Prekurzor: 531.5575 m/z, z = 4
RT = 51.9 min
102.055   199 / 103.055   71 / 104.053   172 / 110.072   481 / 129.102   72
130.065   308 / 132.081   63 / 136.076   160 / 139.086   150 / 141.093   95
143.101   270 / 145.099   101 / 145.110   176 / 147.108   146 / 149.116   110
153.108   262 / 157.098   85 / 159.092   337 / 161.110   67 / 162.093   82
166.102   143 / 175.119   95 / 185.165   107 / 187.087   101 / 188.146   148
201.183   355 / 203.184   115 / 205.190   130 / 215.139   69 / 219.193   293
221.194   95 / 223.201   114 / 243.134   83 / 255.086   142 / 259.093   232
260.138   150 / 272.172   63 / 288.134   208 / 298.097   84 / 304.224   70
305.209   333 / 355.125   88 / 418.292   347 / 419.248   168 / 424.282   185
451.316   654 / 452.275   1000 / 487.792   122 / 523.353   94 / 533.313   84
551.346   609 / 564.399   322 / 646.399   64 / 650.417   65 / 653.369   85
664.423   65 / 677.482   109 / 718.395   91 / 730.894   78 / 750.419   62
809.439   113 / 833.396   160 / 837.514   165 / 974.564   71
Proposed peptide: (itraq8)-FVIEENLHC(cam)IIK(itraq8)
How sure: 99%
Modified residues: an iTRAQ 8-plex tag on the N-terminus, carbamidomethylation on C9 and an iTRAQ 8-plex tag on K12; Calculated monoisotopic mass: 2122.2070 Da; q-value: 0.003; Precursor neutral mass: 2122.201 Da
Fragment annotation: 451.316 y1+ | 564.399 y2+ | 677.482 y3+ | 837.514 y4+ | 974.564 y5+ | 487.792 y5++ | 452.275 b1+ | 551.346 b2+ | 664.423 b3+ | 424.282 a1+ | 523.353 a2+ | 102.055 E immonium | 110.072 H immonium | 305.209 tag ion

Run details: The proteins had been digested by trypsin. The instrument was Q Exactive.